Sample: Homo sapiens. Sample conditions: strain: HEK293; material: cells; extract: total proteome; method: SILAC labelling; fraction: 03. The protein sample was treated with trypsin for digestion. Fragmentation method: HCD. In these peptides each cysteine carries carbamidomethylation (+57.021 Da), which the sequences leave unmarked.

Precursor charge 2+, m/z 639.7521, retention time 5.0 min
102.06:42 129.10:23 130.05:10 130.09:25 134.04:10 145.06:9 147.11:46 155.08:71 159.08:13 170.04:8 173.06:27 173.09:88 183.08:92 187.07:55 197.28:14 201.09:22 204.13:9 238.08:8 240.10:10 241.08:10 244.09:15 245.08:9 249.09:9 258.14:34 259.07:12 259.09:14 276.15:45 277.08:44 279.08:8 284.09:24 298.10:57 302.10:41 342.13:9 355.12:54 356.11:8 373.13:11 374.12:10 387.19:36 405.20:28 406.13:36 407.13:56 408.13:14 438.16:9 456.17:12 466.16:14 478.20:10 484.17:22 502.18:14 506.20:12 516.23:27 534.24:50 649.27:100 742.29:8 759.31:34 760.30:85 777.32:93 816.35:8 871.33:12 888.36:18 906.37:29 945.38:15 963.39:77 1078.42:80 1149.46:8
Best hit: EADGEQDEEEK (99%)
Mods: none
Molecular formula: C49H75N13O27
From protein: Cell division cycle and apoptosis regulator protein 1 (CCAR1, Q8IX12)
Residues: 607-617
Residues the ladder does not order: none
Annotated peaks:
m/z 147.11: y1
m/z 276.15: y2
m/z 405.20: y3
m/z 534.24: y4
m/z 649.27: y5
m/z 777.32: y6
m/z 906.37: y7
m/z 963.39: y8
m/z 1078.42: y9
m/z 1149.46: y10
m/z 201.09: b2
m/z 373.13: b4
m/z 502.18: b5
m/z 129.10: y1-H2O
m/z 130.09: y1-NH3
m/z 258.14: y2-H2O
m/z 387.19: y3-H2O
m/z 516.23: y4-H2O
m/z 759.31: y6-H2O
m/z 760.30: y6-NH3
m/z 888.36: y7-H2O
m/z 945.38: y8-H2O
m/z 183.08: b2-H2O
m/z 298.10: b3-H2O
m/z 355.12: b4-H2O
m/z 484.17: b5-H2O
m/z 102.06: a1
m/z 173.09: a2
m/z 145.06: internal-DG-CO
m/z 159.08: internal-AD-CO
m/z 173.06: internal-DG
m/z 187.07: internal-AD
m/z 241.08: internal-EE-H2O
m/z 244.09: internal-QD
m/z 245.08: internal-DE
m/z 259.09: internal-EE
m/z 284.09: internal-DGE-H2O
m/z 302.10: internal-DGE
m/z 356.11: internal-DEE-H2O
m/z 374.12: internal-DEE